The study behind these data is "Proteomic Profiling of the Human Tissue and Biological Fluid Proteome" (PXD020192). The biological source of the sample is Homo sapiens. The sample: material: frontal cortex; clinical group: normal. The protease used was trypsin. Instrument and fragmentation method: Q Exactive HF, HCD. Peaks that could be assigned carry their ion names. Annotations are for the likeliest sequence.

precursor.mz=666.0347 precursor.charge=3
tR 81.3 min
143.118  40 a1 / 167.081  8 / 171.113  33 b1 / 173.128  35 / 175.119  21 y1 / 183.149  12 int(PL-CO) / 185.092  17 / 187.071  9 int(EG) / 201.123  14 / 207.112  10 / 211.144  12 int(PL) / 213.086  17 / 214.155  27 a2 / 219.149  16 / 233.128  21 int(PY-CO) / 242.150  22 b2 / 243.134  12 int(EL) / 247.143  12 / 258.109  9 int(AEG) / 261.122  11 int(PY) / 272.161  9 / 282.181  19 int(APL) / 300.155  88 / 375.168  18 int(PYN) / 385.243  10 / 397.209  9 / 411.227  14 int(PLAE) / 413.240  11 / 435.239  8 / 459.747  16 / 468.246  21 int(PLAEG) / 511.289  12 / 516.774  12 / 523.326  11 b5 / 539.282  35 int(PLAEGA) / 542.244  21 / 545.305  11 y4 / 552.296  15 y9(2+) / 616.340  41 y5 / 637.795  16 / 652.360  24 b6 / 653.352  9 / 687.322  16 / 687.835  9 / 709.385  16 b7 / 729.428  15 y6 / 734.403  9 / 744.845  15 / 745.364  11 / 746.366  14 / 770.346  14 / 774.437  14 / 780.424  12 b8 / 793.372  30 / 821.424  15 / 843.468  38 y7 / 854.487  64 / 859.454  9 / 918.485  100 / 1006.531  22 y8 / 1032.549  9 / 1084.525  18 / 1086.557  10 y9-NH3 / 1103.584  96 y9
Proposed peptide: [Carbamidomethyl]-IAPLAEGALPYNLAELQR [strong, 90%]
Modified residues: carbamidomethylation on the N-terminus; Monoisotopic mass: 1995.0789 Da; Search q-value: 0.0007; Source protein: Electrogenic aspartate/glutamate antiporter SLC25A12, mitochondrial (SLC25A12, O75746); Stretches of unproven order: P3-A5, E15-Q17